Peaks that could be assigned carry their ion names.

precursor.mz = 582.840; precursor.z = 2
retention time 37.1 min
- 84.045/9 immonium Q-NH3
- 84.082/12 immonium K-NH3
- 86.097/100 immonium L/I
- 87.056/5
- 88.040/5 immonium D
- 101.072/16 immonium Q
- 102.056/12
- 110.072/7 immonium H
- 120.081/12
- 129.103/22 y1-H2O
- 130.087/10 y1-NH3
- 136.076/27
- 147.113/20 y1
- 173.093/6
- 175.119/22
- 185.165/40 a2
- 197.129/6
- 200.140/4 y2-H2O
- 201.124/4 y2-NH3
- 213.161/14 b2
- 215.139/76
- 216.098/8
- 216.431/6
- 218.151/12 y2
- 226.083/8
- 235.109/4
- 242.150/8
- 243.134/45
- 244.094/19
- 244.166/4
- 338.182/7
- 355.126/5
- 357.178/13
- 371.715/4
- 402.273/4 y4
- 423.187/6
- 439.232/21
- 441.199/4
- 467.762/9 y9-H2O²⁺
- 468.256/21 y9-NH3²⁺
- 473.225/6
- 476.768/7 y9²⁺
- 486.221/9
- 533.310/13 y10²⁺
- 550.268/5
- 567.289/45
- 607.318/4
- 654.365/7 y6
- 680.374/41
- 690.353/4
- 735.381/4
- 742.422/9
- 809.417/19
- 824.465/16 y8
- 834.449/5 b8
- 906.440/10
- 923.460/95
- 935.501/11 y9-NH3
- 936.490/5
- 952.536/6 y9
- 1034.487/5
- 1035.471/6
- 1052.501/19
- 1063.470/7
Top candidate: VLQGLHDAIAK (99%)
PTMs: none
Molecular formula: C52H89N15O15
Calculated mass: 1163.6663 Da
Bond coverage: 8 of 10
Protein: Myosin I, high molecular weight-Acanthamoeba sp (Esi_0290_0026, D7FVH2)
Organism: Ectocarpus siliculosus
Precursor neutral mass: 1163.665 Da
Residues the ladder does not order: G4-L5, H6-D7

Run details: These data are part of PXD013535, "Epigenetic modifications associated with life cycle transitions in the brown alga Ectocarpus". The sample is from Ectocarpus siliculosus. The sample: strain: Ec32; material: histones from isolated nuclei; extract: acid-extracted histones, SDS-PAGE gel band, protease digest. Enzymatic digestion was performed using trypsin. Acquired on Q Exactive HF-X with HCD.